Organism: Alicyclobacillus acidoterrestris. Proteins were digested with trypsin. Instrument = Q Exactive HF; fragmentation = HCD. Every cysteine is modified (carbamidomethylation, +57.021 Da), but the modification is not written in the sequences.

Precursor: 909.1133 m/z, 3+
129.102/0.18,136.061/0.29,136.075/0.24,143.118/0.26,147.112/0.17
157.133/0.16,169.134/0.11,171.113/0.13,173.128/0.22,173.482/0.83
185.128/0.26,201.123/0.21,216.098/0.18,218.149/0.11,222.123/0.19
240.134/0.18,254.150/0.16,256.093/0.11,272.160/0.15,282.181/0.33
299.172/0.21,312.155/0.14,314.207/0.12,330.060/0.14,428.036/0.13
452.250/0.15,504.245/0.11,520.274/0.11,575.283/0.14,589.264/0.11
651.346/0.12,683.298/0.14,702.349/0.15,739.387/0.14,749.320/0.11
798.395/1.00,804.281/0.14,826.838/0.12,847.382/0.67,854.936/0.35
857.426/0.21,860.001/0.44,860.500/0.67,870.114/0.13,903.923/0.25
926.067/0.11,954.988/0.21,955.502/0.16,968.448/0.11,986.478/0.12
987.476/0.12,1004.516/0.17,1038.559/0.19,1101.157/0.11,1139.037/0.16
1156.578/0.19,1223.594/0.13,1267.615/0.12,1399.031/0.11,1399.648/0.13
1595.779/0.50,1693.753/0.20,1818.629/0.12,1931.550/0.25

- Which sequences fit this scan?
  LANTGYVSILPVDQGIEHS(ph)AGASFAK
ID confidence: confident

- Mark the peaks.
  y1-18 = 129.102; imm(Y) = 136.075; int GI-28 = 143.118; y1 = 147.112; a2 = 157.133; int GI = 171.113; b2 = 185.128; y2-17 = 201.123; int NT = 216.098; y2 = 218.149; b3 = 299.172; int PVD = 312.155; int SIL = 314.207; y4 = 452.250; y7 = 651.346; y13-17^2 = 683.298; b7-17 = 702.349; y14^2 = 749.320; y16-98^2 = 798.395; y16^2 = 847.382; y17-98^2 = 854.936; y9-98 = 857.426; y17^2 = 903.923; y19-98^2 = 954.988; y12-98 = 1156.578; y14-98 = 1399.648; y16-98 = 1595.779; y16 = 1693.753

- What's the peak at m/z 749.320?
  The peak at m/z 749.320 is assigned to y14^2, which represents the last 14 residues (DQGIEHSAGASFAK), charge 2+.